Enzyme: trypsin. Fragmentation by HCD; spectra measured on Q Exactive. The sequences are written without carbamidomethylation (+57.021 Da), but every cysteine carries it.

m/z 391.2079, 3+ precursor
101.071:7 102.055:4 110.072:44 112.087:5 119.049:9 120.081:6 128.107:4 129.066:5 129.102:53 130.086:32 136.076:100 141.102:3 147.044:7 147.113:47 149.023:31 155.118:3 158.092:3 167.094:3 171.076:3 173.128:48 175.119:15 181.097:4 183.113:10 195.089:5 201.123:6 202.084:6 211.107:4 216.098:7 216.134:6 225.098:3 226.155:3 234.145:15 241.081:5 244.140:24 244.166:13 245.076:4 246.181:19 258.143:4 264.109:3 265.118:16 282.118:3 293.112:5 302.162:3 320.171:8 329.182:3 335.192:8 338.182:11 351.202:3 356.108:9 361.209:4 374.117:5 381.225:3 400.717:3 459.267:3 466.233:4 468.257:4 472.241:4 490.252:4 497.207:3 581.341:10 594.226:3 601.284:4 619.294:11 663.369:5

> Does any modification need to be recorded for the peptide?
No modifications to list.

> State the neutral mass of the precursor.
The m/z less the proton mass (1.00728), all multiplied by 3, is 1170.602 Da.

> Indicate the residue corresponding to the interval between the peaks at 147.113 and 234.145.
Gap of 87.032 observed, consistent with residue mass 87.032 for serine (S).

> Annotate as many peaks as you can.
- y1, 147.113
- y2, 234.145
- y3, 335.192
- y6, 663.369
- y7++, 400.717
- y1-H2O, 129.102
- y1-NH3, 130.086
- y2-H2O, 216.134
- b2-NH3, 211.107
- internal SGH-H2O, 264.109
- internal SGH, 282.118
- internal TNL, 329.182
- imm H, 110.072

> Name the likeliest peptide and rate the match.
LNSGHTNLTSK
Assignment confidence: confident, 98%

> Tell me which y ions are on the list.
y1, y2, y3, y6 and y7.